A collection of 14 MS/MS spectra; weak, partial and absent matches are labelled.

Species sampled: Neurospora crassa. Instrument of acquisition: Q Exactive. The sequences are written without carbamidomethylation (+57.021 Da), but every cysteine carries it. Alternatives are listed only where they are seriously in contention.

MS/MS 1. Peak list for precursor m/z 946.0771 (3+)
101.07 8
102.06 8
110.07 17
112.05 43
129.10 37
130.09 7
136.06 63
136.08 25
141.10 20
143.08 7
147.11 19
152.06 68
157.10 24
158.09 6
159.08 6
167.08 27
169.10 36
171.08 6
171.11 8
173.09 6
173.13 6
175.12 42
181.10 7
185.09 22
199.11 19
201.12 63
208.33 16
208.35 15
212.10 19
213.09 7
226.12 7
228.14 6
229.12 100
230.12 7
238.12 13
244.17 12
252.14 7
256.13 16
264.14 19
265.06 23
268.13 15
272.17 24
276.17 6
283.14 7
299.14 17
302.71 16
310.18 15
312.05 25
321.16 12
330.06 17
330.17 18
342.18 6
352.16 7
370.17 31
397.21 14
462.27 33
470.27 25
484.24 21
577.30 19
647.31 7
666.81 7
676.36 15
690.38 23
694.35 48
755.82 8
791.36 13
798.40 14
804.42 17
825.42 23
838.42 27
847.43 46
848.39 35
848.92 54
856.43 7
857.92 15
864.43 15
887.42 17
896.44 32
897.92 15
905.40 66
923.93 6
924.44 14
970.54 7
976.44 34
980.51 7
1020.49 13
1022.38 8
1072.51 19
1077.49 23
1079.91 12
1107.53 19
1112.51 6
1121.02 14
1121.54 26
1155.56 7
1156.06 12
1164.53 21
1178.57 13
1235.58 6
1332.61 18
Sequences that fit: unassigned

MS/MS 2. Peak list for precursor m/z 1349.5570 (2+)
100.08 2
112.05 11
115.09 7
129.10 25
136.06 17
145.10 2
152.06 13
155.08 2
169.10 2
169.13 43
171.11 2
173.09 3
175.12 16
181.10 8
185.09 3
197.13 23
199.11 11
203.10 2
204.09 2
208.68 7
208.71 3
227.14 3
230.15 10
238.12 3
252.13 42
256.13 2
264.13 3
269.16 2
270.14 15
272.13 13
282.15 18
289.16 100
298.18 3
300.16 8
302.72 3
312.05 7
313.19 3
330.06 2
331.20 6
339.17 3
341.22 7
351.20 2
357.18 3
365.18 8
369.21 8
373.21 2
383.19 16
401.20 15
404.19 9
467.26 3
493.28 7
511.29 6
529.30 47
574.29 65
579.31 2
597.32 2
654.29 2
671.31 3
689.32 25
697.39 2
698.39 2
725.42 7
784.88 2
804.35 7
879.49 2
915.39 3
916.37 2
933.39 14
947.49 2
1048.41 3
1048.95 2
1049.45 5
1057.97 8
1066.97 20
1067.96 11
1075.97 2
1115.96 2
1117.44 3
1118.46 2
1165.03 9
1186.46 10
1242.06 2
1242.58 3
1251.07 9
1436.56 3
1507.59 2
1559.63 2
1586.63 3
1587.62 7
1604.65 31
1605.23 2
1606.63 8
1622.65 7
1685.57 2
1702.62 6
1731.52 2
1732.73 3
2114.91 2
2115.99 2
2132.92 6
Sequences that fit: no reliable match

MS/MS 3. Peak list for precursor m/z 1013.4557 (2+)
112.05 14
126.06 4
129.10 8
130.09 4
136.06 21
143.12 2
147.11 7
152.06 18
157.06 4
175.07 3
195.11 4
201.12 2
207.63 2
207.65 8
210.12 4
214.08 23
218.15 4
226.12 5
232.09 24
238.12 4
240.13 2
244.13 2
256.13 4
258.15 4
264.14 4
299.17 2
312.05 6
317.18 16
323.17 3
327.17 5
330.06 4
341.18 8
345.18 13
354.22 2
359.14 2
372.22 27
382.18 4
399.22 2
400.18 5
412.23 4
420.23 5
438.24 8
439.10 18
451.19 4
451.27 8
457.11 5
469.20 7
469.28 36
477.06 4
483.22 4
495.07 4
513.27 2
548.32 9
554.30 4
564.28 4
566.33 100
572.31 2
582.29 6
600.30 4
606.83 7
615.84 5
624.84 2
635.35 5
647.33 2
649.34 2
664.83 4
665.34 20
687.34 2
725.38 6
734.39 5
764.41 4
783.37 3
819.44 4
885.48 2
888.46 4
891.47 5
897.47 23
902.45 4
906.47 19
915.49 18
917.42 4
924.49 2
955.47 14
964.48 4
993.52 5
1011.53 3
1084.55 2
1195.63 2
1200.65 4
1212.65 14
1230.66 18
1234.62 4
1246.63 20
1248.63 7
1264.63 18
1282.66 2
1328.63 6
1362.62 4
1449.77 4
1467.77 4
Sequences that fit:
1. SSGLSS(ph)VPASRPSS(ph)PPPGAK (prob. 55%)
2. SSGLS(ph)SVPASRPSS(ph)PPPGAK (prob. 40%)
Too few site-determining ions to place the modification firmly.
Peak labels for the first candidate: 129.10 y(1)-18, 130.09 y(1)-17, 147.11 y(1), 157.06 b(2)-18, 175.07 b(2), 201.12 y(2)-17, 214.08 b(3)-18, 218.15 y(2), 226.12 internal-PGA, 232.09 b(3), 238.12 internal-PAS-18, 256.13 internal-PAS, 258.15 y(3)-17, 317.18 a(4), 323.17 internal-PPGA, 327.17 b(4)-18, 345.18 b(4), 354.22 y(4)-18, 372.22 y(4), 412.23 internal-PASR, 420.23 internal-PPPGA, 469.28 y(5), 566.33 y(6), 600.30 b(7)-98, 615.84 y(13)-98^2, 635.35 y(7)-98, 664.83 y(13)^2, 819.44 y(9)-98, 917.42 y(9), 964.48 p-98^2, 1011.53 b(11)-98, 1230.66 y(13)-98, 1328.63 y(13), 1362.62 b(14)-98

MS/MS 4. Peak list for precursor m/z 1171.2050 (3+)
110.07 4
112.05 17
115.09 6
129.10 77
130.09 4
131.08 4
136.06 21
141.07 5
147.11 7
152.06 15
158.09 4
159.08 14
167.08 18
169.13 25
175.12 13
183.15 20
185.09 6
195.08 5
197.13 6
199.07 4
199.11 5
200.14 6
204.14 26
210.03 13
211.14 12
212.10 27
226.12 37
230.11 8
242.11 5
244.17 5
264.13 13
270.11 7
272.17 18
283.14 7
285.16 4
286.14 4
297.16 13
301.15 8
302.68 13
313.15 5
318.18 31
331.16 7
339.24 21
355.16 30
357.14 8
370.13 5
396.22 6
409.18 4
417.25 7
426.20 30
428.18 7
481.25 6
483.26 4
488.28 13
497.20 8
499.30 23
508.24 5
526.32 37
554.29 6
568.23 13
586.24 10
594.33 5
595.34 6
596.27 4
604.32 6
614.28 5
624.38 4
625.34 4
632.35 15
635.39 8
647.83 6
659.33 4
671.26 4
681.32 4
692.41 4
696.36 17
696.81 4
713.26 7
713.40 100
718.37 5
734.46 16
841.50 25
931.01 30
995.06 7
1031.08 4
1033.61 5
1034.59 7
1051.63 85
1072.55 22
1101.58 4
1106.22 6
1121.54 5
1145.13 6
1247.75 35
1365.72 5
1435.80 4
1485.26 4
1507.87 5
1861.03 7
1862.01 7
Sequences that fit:
1. ASATDS(ph)ANES(ph)ESAAAKPQEASTPVPIKPQAVNGK (prob. 75%)
2. ASATDSANES(ph)ES(ph)AAAKPQEASTPVPIKPQAVNGK (prob. 10%)
3. ASATDS(ph)ANESES(ph)AAAKPQEASTPVPIKPQAVNGK (prob. 10%)
Too few site-determining ions to place the modification firmly.
Peak labels for the first candidate: 129.10 y(1)-18, 130.09 y(1)-17, 131.08 a(2), 141.07 b(2)-18, 147.11 y(1), 159.08 b(2), 169.13 internal-PV-28, 183.15 internal-PI-28, 197.13 internal-PV, 199.11 internal-TP, 200.14 internal-AK, 204.14 y(2), 211.14 internal-PI, 212.10 b(3)-18, 226.12 internal-PQ, 230.11 b(3), 285.16 internal-AVN, 286.14 internal-STP, 297.16 internal-PQA, 301.15 y(3)-17, 313.15 b(4)-18, 318.18 y(3), 331.16 b(4), 339.24 internal-PIK, 355.16 internal-PQE, 396.22 internal-PQAV, 417.25 y(4), 426.20 internal-PQEA, 428.18 b(5)-18, 483.26 internal-KPQE, 488.28 y(5), 526.32 y(10)^2, 586.24 b(7)-98, 614.28 internal-PQEAST, 624.38 y(12)^2, 635.39 internal-PIKPQA, 696.36 y(7)-17, 713.40 y(7), 841.50 y(8), 931.01 y(18)^2, 995.06 y(19)^2, 1034.59 y(10)-17, 1051.63 y(10), 1145.13 y(23)^2, 1247.75 y(12), 1365.72 y(27)-98^2, 1861.03 y(18), 1862.01 y(18)+i

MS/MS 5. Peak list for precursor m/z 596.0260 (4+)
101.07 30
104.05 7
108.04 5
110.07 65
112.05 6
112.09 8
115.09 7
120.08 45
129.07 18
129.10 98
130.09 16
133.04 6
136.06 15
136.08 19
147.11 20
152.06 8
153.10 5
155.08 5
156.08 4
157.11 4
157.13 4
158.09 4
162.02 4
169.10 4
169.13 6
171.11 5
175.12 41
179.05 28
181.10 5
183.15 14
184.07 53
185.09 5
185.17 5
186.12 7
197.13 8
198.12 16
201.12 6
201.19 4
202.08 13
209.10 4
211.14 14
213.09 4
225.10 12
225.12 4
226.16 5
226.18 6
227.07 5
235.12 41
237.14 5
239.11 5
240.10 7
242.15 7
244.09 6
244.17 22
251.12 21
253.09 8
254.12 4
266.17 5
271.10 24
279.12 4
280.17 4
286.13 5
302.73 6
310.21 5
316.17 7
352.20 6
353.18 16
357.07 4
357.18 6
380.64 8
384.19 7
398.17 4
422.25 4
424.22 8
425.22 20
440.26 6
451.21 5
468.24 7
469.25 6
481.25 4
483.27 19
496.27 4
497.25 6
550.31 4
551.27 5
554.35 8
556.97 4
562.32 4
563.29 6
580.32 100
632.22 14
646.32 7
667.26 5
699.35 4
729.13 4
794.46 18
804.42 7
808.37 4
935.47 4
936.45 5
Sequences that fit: no peptide assigned

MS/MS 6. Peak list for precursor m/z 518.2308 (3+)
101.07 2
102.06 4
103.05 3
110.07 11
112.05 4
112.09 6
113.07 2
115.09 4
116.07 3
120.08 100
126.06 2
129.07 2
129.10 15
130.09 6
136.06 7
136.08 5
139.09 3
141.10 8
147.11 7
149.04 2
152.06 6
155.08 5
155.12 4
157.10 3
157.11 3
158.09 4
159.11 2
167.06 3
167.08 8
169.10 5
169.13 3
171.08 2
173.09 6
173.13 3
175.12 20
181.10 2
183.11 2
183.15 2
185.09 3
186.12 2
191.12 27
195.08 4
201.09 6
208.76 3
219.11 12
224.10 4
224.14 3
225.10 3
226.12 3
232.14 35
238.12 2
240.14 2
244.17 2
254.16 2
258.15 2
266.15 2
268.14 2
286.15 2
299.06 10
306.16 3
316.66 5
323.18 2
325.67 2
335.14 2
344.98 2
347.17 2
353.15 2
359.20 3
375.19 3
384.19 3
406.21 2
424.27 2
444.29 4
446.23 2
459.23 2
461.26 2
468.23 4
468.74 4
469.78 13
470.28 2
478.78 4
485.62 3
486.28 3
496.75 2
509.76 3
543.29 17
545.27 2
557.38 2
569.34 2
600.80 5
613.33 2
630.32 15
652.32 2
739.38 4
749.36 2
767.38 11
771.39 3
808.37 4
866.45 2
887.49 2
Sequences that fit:
1. FAEATS(ph)VHSPVDGR (prob. 80%)
2. FAEAT(ph)SVHSPVDGR (prob. 15%)
Too few site-determining ions to place the modification firmly.
Peak labels for the first candidate: 102.06 imm(E), 110.07 imm(H), 112.09 imm(R-17), 120.08 imm(F), 155.08 internal-AT-18, 157.10 internal-SP-28, 157.11 y(1)-18, 158.09 y(1)-17, 167.08 internal-SP-18, 173.09 internal-AT, 175.12 y(1), 185.09 internal-SP, 191.12 a(2), 201.09 internal-AE, 219.11 b(2), 225.10 internal-HS, 232.14 y(2), 347.17 y(3), 375.19 y(7)-18^2, 384.19 y(7)^2, 543.29 y(5), 630.32 y(6), 749.36 y(7)-18, 767.38 y(7), 866.45 y(8)

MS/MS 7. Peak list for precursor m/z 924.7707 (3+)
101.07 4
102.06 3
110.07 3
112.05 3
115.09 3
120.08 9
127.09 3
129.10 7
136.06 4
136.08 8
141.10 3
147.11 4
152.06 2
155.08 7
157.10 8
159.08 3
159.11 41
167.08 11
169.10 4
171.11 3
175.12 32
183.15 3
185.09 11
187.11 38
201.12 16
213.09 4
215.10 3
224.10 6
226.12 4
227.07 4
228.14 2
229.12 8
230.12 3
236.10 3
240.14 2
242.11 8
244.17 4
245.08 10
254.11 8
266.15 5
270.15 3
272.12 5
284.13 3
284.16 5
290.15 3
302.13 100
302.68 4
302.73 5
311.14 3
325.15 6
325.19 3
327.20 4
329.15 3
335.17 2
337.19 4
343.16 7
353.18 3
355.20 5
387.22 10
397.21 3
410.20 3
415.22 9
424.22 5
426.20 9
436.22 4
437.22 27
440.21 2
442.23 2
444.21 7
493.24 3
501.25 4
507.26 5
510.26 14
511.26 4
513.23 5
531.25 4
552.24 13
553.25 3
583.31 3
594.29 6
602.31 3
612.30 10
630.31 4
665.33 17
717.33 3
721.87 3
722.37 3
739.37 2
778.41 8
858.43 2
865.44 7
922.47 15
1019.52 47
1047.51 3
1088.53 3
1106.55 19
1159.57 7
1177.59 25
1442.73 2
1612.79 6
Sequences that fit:
1. SVDLPSSATSVTSPS(ph)VASPGSILDFDR (prob. 45%)
2. SVDLPSSATSVTS(ph)PSVASPGSILDFDR (prob. 40%)
3. SVDLPSSATSVT(ph)SPSVASPGSILDFDR (prob. 5%)
4. SVDLPSSATS(ph)VTSPSVASPGSILDFDR (prob. 5%)
Too few site-determining ions to place the modification firmly.
Peak labels for the first candidate: 120.08 imm(F), 127.09 internal-PG-28, 155.08 internal-PG, 157.10 internal-PS-28, 159.08 internal-SA, 159.11 a(2), 167.08 internal-PS-18, 169.10 b(2)-18, 171.11 internal-VA, 175.12 y(1), 185.09 internal-PS, 187.11 b(2), 201.12 internal-VT, 215.10 internal-VD, 224.10 internal-SPG-18, 229.12 internal-DL, 242.11 internal-SPG, 254.11 internal-PSS-18, 272.12 internal-PSS, 284.13 b(3)-18, 290.15 y(2), 302.13 b(3), 329.15 internal-SPGS, 343.16 internal-PSSA, 355.20 internal-VASP, 387.22 a(4), 397.21 b(4)-18, 415.22 b(4), 424.22 y(7)-18^2, 437.22 y(3), 444.21 internal-PSSAT, 501.25 y(9)-18^2, 510.26 y(9)^2, 531.25 internal-PSSATS, 552.24 y(4), 553.25 y(4)+i, 583.31 internal-PGSILD, 630.31 y(12)-17^2, 665.33 y(5), 721.87 y(14)-98^2, 722.37 y(14)-98^2+i, 739.37 b(8)-18, 778.41 y(6), 858.43 b(9), 865.44 y(7), 922.47 y(8), 1019.52 y(9), 1088.53 y(10)-18, 1106.55 y(10), 1159.57 y(11)-18, 1177.59 y(11), 1442.73 y(14)-98

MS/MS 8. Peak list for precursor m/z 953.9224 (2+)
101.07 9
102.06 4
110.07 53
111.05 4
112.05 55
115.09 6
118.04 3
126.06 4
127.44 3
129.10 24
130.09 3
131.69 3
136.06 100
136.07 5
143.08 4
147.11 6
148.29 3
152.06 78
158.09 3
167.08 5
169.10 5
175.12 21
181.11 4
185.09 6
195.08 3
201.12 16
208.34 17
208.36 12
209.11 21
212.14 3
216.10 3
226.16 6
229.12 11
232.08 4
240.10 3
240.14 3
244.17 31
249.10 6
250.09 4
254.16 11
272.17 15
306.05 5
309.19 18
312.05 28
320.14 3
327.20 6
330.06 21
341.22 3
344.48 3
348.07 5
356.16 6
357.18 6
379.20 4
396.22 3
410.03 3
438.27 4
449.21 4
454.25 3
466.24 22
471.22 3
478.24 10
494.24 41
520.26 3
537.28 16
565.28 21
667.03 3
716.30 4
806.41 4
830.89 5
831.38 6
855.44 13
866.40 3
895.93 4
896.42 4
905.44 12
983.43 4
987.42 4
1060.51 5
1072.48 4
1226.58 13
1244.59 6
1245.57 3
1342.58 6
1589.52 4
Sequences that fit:
1. DIQHAPGSNPSSGFST(ph)PK (prob. 65%)
2. DIQHAPGSNPSSGFS(ph)TPK (prob. 25%)
Too few site-determining ions to place the modification firmly.
Peak labels for the first candidate: 101.07 imm(Q), 110.07 imm(H), 129.10 y(1)-18, 130.09 y(1)-17, 147.11 y(1), 201.12 a(2), 226.16 y(2)-18, 229.12 b(2), 244.17 y(2), 327.20 y(3)-98, 356.16 internal-PGSN, 357.18 b(3), 379.20 internal-IQH, 466.24 a(4), 494.24 b(4), 537.28 a(5), 565.28 b(5), 716.30 y(6), 896.42 y(17)^2, 987.42 y(9), 1244.59 y(13)-98, 1342.58 y(13)

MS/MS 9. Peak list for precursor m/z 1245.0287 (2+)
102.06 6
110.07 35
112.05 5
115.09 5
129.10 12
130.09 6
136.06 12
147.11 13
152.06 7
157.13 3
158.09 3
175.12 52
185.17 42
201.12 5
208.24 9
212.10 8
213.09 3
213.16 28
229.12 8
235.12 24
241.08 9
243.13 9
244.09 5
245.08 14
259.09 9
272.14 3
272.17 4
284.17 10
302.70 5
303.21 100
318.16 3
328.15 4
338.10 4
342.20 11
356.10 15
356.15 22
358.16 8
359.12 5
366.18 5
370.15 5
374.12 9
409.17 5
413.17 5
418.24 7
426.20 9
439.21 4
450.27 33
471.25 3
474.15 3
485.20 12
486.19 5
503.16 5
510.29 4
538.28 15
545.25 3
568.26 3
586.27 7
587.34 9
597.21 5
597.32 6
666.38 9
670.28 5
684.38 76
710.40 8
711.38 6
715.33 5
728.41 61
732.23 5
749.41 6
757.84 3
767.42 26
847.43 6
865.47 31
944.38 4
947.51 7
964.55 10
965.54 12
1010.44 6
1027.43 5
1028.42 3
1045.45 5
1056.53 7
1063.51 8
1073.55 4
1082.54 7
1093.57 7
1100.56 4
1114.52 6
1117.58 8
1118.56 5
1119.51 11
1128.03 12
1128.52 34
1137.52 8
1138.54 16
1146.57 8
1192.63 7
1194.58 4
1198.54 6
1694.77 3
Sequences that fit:
1. LVEEDENDTITS(ph)PTT(ph)PHFGVK (prob. 65%)
2. LVEEDENDTIT(ph)SPTT(ph)PHFGVK (prob. 25%)
Too few site-determining ions to place the modification firmly.
Peak labels for the first candidate: 102.06 imm(E), 110.07 imm(H), 129.10 y(1)-18, 130.09 y(1)-17, 147.11 y(1), 185.17 a(2), 213.16 b(2), 342.20 b(3), 358.16 internal-VEE, 359.12 internal-DEN, 374.12 internal-EED, 439.21 internal-PHFG, 450.27 y(4), 471.25 b(4), 474.15 internal-DEND, 503.16 internal-EEDE, 538.28 internal-PHFGV, 568.26 b(5)-18, 586.27 b(5), 587.34 y(5), 684.38 y(6), 715.33 b(6), 767.42 y(7)-98, 944.38 b(8), 965.54 y(9)-98, 1027.43 b(9)-18, 1028.42 b(9)-17, 1045.45 b(9), 1063.51 y(9)

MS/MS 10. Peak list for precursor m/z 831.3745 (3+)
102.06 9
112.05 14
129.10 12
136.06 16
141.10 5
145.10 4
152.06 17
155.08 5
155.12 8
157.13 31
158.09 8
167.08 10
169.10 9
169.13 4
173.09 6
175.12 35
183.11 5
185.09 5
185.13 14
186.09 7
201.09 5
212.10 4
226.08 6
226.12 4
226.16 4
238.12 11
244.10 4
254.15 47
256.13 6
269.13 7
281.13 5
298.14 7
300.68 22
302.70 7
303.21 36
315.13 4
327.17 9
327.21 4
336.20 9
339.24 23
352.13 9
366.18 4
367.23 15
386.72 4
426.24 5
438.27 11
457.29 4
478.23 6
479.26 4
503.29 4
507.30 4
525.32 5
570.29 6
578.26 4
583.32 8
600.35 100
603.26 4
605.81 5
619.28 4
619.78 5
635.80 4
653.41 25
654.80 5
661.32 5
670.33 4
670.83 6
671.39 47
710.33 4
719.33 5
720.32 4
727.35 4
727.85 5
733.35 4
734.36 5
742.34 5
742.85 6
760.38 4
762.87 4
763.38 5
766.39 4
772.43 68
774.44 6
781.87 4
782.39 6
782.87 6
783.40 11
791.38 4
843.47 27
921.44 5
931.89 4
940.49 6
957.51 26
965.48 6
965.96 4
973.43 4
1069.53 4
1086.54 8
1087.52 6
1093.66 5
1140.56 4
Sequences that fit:
1. ALS(ph)LASTKGGSS(ph)DAENATAPAEKR (prob. 35%)
2. ALS(ph)LAST(ph)KGGSSDAENATAPAEKR (prob. 25%)
3. ALS(ph)LAS(ph)TKGGSSDAENATAPAEKR (prob. 20%)
4. ALS(ph)LASTKGGS(ph)SDAENATAPAEKR (prob. 15%)
Too few site-determining ions to place the modification firmly.
Peak labels for the first candidate: 102.06 imm(E), 141.10 internal-AP-28, 145.10 internal-AT-28, 155.08 internal-AT-18, 157.13 a(2), 158.09 y(1)-17, 169.10 internal-AP, 173.09 internal-AT, 175.12 y(1), 185.13 b(2), 186.09 internal-NA, 201.09 internal-AE, 226.08 internal-EN-18, 244.10 internal-EN, 254.15 b(3)-98, 298.14 internal-PAE, 300.68 y(5)^2, 303.21 y(2), 315.13 internal-AEN, 336.20 y(6)^2, 352.13 b(3), 367.23 b(4)-98, 386.72 y(7)^2, 426.24 internal-PAEK, 438.27 b(5)-98, 479.26 y(9)^2, 503.29 y(4), 583.32 y(5)-17, 600.35 y(5), 619.28 b(13)-98^2, 619.78 b(13)-98^2+i, 654.80 b(14)-98^2, 671.39 y(6), 772.43 y(7), 843.47 y(8), 940.49 y(9)-17, 957.51 y(9), 965.48 y(20)-98^2, 965.96 y(20)-98^2+i, 1069.53 y(10)-17, 1140.56 y(11)-17

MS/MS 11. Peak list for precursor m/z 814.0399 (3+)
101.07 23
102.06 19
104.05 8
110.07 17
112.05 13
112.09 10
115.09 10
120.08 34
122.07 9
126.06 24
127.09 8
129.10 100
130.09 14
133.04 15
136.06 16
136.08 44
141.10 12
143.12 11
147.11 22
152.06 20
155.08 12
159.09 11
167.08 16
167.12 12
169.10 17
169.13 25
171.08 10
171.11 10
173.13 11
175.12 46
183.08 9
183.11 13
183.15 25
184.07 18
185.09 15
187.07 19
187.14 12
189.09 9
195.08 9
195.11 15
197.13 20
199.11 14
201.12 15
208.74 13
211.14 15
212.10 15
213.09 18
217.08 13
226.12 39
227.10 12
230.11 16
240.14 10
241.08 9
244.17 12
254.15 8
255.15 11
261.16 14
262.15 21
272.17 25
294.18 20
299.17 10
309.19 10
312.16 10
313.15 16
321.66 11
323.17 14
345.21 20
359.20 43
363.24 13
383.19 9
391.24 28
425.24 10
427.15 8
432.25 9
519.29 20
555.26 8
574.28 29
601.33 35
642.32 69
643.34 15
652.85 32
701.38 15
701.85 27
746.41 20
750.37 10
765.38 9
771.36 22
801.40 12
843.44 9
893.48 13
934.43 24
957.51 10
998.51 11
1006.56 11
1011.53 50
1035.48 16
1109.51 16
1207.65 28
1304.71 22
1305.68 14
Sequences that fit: no peptide assigned

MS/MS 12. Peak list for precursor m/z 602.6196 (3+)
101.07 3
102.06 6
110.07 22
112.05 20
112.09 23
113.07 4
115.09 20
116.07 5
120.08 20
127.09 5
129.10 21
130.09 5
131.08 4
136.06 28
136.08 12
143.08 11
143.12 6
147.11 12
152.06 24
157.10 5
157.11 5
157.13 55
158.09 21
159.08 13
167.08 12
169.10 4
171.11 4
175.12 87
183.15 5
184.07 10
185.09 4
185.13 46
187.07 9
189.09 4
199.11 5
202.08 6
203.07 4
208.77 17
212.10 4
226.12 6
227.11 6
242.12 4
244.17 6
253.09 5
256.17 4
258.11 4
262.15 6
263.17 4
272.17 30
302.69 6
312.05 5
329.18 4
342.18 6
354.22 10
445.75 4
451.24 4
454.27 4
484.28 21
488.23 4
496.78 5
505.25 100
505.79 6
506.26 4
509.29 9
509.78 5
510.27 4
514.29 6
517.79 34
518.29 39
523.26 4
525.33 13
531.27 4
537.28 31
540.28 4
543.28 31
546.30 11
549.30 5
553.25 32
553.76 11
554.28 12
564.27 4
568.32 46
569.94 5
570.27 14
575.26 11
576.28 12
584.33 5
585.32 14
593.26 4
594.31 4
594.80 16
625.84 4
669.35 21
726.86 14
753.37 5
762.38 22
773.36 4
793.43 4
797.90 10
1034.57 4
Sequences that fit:
1. LAADSDTPTELS(ph)PRPR (prob. 98%)
Peak labels: 102.06 imm(E), 112.09 imm(R-17), 157.11 y(1)-18, 157.13 a(2), 158.09 y(1)-17, 175.12 y(1), 185.13 b(2), 256.17 b(3), 258.11 internal-AAD, 263.17 y(4)^2, 272.17 y(2), 354.22 y(6)-98^2, 517.79 y(9)-98^2, 518.29 y(9)-98^2+i, 525.33 y(4), 568.32 y(10)-98^2, 625.84 y(11)-98^2, 669.35 y(12)-98^2, 726.86 y(13)-98^2, 762.38 y(14)-98^2, 797.90 y(15)-98^2, 1034.57 y(9)-98

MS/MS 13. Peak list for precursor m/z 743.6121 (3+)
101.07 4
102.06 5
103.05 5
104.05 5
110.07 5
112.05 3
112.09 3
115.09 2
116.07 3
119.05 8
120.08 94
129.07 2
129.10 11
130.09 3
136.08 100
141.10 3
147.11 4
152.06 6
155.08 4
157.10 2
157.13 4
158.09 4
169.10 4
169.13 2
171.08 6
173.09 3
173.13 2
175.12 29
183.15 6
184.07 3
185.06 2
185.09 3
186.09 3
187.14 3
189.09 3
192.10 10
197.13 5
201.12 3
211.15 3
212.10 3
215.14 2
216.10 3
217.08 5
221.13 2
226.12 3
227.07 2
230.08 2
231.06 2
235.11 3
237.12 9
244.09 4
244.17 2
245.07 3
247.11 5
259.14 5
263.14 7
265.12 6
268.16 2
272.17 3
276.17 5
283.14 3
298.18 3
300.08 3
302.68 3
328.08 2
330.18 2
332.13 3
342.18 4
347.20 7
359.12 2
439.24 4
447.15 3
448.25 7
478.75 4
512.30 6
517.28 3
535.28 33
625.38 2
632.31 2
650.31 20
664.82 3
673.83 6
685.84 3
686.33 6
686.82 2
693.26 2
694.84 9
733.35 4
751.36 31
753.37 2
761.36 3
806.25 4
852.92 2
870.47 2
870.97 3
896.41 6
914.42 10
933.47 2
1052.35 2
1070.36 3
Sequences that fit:
1. YTFS(ph)DDEDDFYTDSTATR (prob. 90%)
2. YT(ph)FSDDEDDFYTDSTATR (prob. 5%)
Too few site-determining ions to place the modification firmly.
Peak labels for the first candidate: 102.06 imm(E), 112.09 imm(R-17), 120.08 imm(F), 136.08 imm(Y), 155.08 internal-TA-18, 158.09 y(1)-17, 171.08 internal-ST-18, 173.09 internal-TA, 175.12 y(1), 189.09 internal-ST, 217.08 internal-TD, 227.07 internal-DE-18, 231.06 internal-DD, 237.12 a(2), 245.07 internal-DE, 247.11 b(2)-18, 259.14 y(2)-17, 265.12 b(2), 276.17 y(2), 330.18 y(3)-17, 347.20 y(3), 448.25 y(4), 517.28 y(5)-18, 535.28 y(5), 632.31 y(6)-18, 650.31 y(6), 733.35 y(7)-18, 751.36 y(7), 896.41 y(8)-18, 914.42 y(8), 1070.36 b(9)-98

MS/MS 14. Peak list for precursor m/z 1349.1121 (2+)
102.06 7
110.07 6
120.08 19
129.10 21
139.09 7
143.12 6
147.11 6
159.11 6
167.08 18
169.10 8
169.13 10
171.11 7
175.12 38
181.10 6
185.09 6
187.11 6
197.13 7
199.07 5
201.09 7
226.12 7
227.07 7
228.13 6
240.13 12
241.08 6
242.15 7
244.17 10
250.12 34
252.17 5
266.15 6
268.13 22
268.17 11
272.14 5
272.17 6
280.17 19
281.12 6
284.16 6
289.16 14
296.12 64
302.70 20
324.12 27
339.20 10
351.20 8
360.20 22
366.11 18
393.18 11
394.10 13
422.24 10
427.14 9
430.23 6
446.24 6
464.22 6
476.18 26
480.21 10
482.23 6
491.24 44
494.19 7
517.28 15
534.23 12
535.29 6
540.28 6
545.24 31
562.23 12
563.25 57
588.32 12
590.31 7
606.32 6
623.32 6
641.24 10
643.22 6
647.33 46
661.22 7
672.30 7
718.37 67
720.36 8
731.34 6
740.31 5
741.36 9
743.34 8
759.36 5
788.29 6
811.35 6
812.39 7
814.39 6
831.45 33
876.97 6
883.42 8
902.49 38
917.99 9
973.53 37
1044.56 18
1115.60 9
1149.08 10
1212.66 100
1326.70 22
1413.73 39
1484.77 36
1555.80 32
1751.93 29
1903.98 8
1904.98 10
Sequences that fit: no reliable match